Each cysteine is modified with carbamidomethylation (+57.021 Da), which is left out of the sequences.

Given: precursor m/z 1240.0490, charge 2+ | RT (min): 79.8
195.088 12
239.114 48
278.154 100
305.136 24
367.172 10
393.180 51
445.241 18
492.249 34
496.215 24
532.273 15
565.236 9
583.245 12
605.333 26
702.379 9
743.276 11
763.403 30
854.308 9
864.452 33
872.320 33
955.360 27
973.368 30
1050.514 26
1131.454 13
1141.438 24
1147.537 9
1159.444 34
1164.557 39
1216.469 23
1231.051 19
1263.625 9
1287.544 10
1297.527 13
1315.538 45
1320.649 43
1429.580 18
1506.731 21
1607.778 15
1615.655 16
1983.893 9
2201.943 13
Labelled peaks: 278.154 [y2]; 393.180 [y3]; 492.249 [y4]; 605.333 [y5]; 763.403 [y7]; 864.452 [y8]; 1050.514 [y10]; 1164.557 [y11]; 1263.625 [y12]; 1320.649 [y13]; 1506.731 [y14]; 1607.778 [y15]; 1983.893 [y18]; 239.114 [b2]; 367.172 [b3]; 496.215 [b4]; 583.245 [b5]; 743.276 [b6]; 872.320 [b7]; 973.368 [b8]; 1159.444 [b9]; 1216.469 [b10]; 1315.538 [b11]; 1429.580 [b12]; 1615.655 [b14]; 2201.943 [b20]; 1147.537 [y11-17]; 565.236 [b5-18]; 854.308 [b7-18]; 955.360 [b8-18]; 1141.438 [b9-18]; 1297.527 [b11-18]; 1131.454 [a9]; 1287.544 [a11]; 1231.051 [precursor-18(2+)]
Sequence: HTQESCETWGVNGETGTLVDMK
Confidence: firm
Cleavages seen: 17 of 21
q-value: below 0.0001
Protein: T-complex protein 1 subunit gamma (Cct3, P80318)
Precursor neutral mass: 2478.083 Da
Order taken from the database: H1-T2, G13-E14, G16-T17, M21-K22

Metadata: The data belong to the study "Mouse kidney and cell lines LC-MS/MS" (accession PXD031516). Sample organism: Mus musculus. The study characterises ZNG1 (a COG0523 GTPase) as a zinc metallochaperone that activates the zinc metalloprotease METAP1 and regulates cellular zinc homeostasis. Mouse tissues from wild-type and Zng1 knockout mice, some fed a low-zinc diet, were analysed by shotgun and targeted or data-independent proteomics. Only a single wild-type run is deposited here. Conditions of this sample: genotype: wild type. The digest was prepared with trypsin. Frag. method: HCD.